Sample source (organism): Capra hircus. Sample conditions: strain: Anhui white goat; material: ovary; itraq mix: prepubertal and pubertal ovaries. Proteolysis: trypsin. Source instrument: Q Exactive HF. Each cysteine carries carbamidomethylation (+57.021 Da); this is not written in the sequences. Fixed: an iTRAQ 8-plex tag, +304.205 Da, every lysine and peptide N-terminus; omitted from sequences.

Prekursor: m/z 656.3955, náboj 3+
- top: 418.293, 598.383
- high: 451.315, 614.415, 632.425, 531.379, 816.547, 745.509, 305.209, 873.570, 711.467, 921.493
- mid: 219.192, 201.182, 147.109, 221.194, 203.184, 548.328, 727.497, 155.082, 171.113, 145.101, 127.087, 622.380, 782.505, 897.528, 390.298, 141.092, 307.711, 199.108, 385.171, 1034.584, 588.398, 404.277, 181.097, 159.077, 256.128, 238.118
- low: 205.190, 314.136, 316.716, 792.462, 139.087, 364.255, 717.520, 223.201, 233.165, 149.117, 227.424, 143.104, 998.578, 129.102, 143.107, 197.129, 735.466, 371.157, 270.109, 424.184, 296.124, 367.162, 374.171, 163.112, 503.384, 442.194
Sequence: VGSPFELVVIGNK (prob. 0.90)
Chemical formula: C77[13C]14H151N21[15N]2O24; Precursor error: -3.4 ppm; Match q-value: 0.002; Observed mass: 1966.165 Da; Residues whose order the peaks leave open: G2-S3, P4-F5, G11-N12
Identified fragments: 305.209: cleaved tag, 404.277: b1, 451.315: y1, 548.328: b3, 622.380: y3, 735.466: y4, 792.462: b5, 921.493: b6, 1034.584: b7